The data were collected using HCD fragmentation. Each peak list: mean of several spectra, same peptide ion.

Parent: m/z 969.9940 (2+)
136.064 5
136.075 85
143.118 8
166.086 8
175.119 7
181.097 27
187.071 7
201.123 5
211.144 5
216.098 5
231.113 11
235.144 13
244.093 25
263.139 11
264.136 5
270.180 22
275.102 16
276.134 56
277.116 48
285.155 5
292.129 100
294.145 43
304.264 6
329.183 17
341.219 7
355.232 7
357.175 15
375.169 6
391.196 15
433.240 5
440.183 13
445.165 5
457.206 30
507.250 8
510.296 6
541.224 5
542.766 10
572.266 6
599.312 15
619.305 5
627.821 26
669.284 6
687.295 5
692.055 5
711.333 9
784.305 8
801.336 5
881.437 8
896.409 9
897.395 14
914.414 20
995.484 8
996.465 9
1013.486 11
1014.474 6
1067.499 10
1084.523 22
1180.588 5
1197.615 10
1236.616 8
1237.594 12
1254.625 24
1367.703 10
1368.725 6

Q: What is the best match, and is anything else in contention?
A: DAGINTDNIVALGLV[Oxidation]YQF (confidence 99%)

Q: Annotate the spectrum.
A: y1+ = 166.086, y2+ = 294.145, y3+ = 457.206, b2+ = 187.071, b3+ = 244.093, b4+ = 357.175, b6+ = 572.266, b7+ = 687.295, b8+ = 801.336, b9+ = 914.414, b10+ = 1013.486, b11+ = 1084.523, b12+ = 1197.615, b13+ = 1254.625, b14+ = 1367.703, y2-H2O+ = 276.134, y2-NH3+ = 277.116, y3-NH3+ = 440.183, b7-H2O+ = 669.284, b8-NH3+ = 784.305, b9-H2O+ = 896.409, b9-NH3+ = 897.395, b10-H2O+ = 995.484, b10-NH3+ = 996.465, b11-NH3+ = 1067.499, b12-NH3+ = 1180.588, b13-H2O+ = 1236.616, b13-NH3+ = 1237.594, a3+ = 216.098, a4+ = 329.183, internal YQ-CO = 264.136, internal GIN = 285.155, internal YQ = 292.129, internal VALG = 341.219, internal ALGL = 355.232, internal NTDN = 445.165, imm. Y = 136.075, b10+ isotope = 1014.474, b14+ isotope = 1368.725

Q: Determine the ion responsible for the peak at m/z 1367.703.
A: It is b14+ at m/z 1367.703: the first 14 residues (DAGINTDNIVALGL), charge 1+.

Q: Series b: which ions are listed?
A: b2, b3, b4, b6, b7, b8, b9, b10, b11, b12, b13 and b14.

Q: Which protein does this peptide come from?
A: Outer membrane porin C (ompC, P06996), residues 350 to 367.